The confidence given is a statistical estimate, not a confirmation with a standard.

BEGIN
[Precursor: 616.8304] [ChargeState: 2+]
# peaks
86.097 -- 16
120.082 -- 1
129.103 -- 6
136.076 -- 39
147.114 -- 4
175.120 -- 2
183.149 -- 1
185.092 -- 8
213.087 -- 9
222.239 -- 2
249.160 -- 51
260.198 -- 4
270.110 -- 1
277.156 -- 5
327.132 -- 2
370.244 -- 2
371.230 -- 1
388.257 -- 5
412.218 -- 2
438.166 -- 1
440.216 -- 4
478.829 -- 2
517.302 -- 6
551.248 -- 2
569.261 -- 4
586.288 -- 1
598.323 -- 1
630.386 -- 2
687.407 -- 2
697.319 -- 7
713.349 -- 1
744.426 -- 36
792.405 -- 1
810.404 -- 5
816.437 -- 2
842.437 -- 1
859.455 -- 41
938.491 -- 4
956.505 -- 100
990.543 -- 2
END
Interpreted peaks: y1 at 147.114 | y2 at 260.198 | y3 at 388.257 | y4 at 517.302 | y5 at 630.386 | y6 at 687.407 | y7 at 744.426 | y8 at 859.455 | y9 at 956.505 | b2 at 277.156 | y1-H2O at 129.103 | y3-H2O at 370.244 | y3-NH3 at 371.230 | y8-NH3 at 842.437 | y9-H2O at 938.491 | a2 at 249.160 | int. PD-CO at 185.092 | int. PD at 213.087 | int. PDG at 270.110 | int. PDGG at 327.132 | int. PDGGL at 440.216 | int. PDGGLE at 569.261 | immonium L/I at 86.097 | immonium Y at 136.076
What it could be:
  YIPDGGLEQLK, 99%
Modified residues: none
Calculated monoisotopic mass: 1231.6449 Da
Precursor mass error: +1.1 ppm
Bond coverage: 9 of 10
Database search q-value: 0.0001
Protein: D-malate dehydrogenase (decarboxylating) (BJF96_g6587, A0A2J8BZI8)
Organism: Verticillium dahliae
Measured neutral mass: 1231.646 Da

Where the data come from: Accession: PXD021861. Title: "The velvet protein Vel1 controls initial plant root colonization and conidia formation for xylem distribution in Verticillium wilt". The sample was taken from Verticillium dahliae JR2. Proteolytic enzyme: trypsin. The peptides were measured on Q Exactive HF. Fragment peaks have been charge-reduced to 1+ wherever their charge could be determined.